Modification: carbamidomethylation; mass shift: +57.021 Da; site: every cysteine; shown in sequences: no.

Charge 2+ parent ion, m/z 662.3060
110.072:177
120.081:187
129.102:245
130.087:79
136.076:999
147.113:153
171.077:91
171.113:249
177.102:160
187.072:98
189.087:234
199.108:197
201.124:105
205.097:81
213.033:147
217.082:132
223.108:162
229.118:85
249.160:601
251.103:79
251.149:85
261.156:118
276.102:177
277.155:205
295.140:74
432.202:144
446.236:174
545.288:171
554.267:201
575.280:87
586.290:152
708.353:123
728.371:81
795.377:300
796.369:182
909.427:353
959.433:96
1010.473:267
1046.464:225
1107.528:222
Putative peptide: SEPTNSYIRPC
Confidence: 99%
Alternative assignments: nothing close
Modified residues: only the fixed ones
Chemical formula: C55H86N16O20S
Theoretical neutral mass: 1322.5925 Da
Mass error: +3.7 ppm
Intensity explained: 63%
Protein match: Probable endochitinase (cht-1, Q11174)
Position in protein: 47-57
Organism: Caenorhabditis elegans
Observed mass: 1322.597 Da
Peptide ends: one end was not made by the enzyme
Order taken from the database: S1-E2, P10-C11
Labelled peaks: 136.08 immonium Y, 171.11 int. PT-28, 189.09 a2, 199.11 int. PT, 217.08 b2, 223.11 int. SY-28, 249.16 int. YI-28, 251.10 int. SY, 276.10 y2, 277.16 int. YI, 432.20 y3, 545.29 y4, 554.27 y9^2, 708.35 y5, 795.38 y6, 909.43 y7, 1010.47 y8, 1107.53 y9

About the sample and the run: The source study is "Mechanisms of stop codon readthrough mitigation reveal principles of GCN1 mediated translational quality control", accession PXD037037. Organisms in this study: Caenorhabditis elegans and Homo sapiens. Proteins were digested with trypsin. Precursors were fragmented using HCD; instrument: Q Exactive HF.